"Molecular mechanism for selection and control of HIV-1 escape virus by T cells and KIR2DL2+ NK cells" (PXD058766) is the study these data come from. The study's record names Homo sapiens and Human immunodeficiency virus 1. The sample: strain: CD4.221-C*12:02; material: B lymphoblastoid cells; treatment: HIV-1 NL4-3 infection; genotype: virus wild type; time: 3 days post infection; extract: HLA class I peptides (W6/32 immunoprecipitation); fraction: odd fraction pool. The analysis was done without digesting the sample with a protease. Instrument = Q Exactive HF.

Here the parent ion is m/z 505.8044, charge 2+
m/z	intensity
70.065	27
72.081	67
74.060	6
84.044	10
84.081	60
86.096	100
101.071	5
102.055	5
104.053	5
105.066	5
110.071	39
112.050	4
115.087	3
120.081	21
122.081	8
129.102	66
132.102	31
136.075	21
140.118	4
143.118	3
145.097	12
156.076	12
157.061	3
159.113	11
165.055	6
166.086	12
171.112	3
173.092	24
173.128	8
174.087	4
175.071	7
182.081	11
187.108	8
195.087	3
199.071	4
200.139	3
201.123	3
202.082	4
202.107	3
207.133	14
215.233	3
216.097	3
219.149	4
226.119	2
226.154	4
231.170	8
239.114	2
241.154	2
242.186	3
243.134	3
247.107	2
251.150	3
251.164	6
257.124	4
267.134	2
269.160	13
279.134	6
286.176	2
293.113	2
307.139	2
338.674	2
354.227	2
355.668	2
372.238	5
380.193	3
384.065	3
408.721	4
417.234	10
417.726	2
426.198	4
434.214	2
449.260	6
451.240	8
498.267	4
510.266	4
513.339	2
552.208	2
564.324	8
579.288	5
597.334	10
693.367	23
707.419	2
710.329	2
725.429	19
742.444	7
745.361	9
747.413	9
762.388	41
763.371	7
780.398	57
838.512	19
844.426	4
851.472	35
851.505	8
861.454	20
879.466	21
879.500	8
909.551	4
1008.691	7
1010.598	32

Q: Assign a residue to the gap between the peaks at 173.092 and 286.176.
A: A difference of 113.084 is observed; it matches leucine or isoleucine (L/I), residue mass 113.084.

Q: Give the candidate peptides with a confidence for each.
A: {"TAIKVTQHL": "confident"}

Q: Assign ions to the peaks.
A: 132.102 -> y1 +L, 269.160 -> y2 +H, 498.267 -> y4 +TQ, 597.334 -> y5 +V, 725.429 -> y6 +K, 838.512 -> y7 +I, 909.551 -> y8 +A, 173.092 -> b2 +TA, 286.176 -> b3 +I, 513.339 -> b5 +KV, 742.444 -> b7 +TQ, 879.500 -> b8 +H, 251.150 -> y2-H2O, 380.193 -> y3-NH3, 707.419 -> y6-H2O, 74.060 -> a1, 145.097 -> a2, 851.505 -> a8, 1010.598 -> precursor, 72.081 -> imm V, 84.044 -> imm Q-NH3, 84.081 -> imm K-NH3, 86.096 -> imm L/I, 101.071 -> imm Q, 110.071 -> imm H

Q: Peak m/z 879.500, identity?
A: m/z 879.500, ion b8, the first 8 residues (TAIKVTQH), charge 1+.